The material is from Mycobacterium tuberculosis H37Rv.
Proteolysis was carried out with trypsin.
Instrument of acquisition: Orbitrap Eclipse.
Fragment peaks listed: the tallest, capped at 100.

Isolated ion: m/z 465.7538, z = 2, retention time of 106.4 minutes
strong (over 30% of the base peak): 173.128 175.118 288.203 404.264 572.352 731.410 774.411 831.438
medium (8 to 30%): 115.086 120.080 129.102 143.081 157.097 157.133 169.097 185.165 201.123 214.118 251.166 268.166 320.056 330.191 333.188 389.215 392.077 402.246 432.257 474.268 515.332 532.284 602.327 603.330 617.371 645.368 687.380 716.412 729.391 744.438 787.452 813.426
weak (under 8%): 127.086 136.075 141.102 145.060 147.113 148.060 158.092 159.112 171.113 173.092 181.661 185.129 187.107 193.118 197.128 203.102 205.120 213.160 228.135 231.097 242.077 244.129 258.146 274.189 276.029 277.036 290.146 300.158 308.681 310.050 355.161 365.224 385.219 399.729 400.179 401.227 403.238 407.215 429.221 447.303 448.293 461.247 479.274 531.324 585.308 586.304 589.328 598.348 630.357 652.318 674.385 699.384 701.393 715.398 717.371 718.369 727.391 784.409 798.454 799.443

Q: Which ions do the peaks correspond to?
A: 175.118: y1, 288.203: y2, 402.246: y3, 515.332: y4, 572.352: y5, 687.380: y6, 774.411: y7, 831.438: y8, 157.097: b2, 244.129: b3, 158.092: y1-NH3, 385.219: y3-NH3, 813.426: y8-H2O, 407.215: y8-H2O++, 129.102: a2

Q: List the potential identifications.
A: VGSDGINIR (confidence 99%)

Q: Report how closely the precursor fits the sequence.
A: Theory gives m/z 465.7538; the error is then 0.0 ppm.

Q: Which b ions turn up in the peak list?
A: b2 and b3.